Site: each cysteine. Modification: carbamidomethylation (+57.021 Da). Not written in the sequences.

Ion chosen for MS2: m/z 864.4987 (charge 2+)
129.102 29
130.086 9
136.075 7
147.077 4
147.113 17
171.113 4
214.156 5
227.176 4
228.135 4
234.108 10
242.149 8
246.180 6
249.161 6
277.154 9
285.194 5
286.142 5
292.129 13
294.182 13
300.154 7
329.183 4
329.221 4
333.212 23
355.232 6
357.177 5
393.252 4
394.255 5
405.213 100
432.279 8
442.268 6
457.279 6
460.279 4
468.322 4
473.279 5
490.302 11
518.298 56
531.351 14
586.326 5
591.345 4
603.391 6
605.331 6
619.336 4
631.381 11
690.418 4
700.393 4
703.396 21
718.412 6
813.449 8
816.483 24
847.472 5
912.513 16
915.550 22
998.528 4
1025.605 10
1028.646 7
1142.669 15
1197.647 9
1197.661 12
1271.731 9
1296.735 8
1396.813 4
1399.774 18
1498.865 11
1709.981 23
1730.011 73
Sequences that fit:
1. KTVGAENLVIGDVVSVK [0.99]
Molecular formula: C76H134N20O25; Monoisotopic mass: 1726.9829 Da; Share of listed intensity explained: 41%; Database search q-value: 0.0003; Organism: Nematostella vectensis
Explained peaks:
129.102 → y1-H2O
130.086 → y1-NH3
147.113 → y1
228.135 → int. VGA
246.180 → y2
286.142 → int. IGD
329.183 → int. TVGA
329.221 → b3
333.212 → y3
357.177 → int. ENL
432.279 → y4
457.279 → b5
531.351 → y5
586.326 → b6
700.393 → y14²⁺
703.396 → y7
813.449 → b8
816.483 → y8
912.513 → b9
915.550 → y9
1025.605 → b10
1028.646 → y10
1142.669 → y11
1197.647 → b12
1271.731 → y12
1296.735 → b13
1399.774 → y14
1498.865 → y15

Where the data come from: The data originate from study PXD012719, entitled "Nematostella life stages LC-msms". The sample analysed here came from Nematostella vectensis. For digestion, trypsin was used. Acquisition instrument: Q Exactive. Fragment peaks have been charge-reduced to 1+ wherever their charge could be determined.